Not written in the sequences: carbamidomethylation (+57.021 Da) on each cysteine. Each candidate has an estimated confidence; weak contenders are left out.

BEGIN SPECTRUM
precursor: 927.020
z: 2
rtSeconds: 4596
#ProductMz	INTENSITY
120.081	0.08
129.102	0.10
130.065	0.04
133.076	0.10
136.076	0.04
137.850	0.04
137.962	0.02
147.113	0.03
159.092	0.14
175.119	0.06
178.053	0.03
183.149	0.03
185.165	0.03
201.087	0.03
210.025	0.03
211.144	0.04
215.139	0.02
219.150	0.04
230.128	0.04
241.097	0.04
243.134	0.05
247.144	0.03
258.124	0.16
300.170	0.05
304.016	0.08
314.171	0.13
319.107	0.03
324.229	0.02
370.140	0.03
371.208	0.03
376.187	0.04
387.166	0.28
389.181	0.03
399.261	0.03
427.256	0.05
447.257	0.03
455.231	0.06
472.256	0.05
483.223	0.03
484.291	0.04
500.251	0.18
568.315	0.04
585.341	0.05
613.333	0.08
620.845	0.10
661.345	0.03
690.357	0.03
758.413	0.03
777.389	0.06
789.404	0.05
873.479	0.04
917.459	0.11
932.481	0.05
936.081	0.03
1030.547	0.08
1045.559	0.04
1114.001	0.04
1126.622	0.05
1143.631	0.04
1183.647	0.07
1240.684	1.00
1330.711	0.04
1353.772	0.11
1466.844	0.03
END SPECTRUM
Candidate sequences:
  WAELLPLLQQCQVVR	highly likely, 90%
Chemical formula: C84H137N23O22S; Share of listed intensity explained: 65%; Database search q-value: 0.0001; Protein: Ribonuclease inhibitor (RNH1, P13489); Observed mass: 1852.025 Da
Fragment ions: 1240.68 [y(10)]; 387.17 [b(3)]; 500.25 [b(4)]; 258.12 [b(2)]; 159.09 [imm W]; 314.17 [int. AEL]; 1353.77 [y(11)]; 917.46 [y(7)]; 620.85 [y(10)^2+]; 1030.55 [y(8)]; 613.33 [b(5)]; 175.12 [y(1)]; 585.34 [a(5)]; 427.26 [int. AELL]; 789.40 [y(6)]; 472.26 [a(4)]; 243.13 [int. EL]; 1143.63 [y(9)]; 230.13 [a(2)]; 211.14 [int. LP]; 484.29 [y(4)-17]; 1466.84 [y(12)]; 183.15 [int. LP-28]; 201.09 [int. AE]; 661.35 [y(5)]; 215.14 [int. EL-28]; 324.23 [int. LLP]

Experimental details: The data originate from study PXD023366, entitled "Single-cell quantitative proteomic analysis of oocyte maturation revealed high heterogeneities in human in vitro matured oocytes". Species: Homo sapiens. Recorded for this sample: material: oocyte (single cell); time: germinal vesicle stage; treatment: none (immature). Enzyme: trypsin. Which instrument and fragmentation? Q Exactive HF and HCD.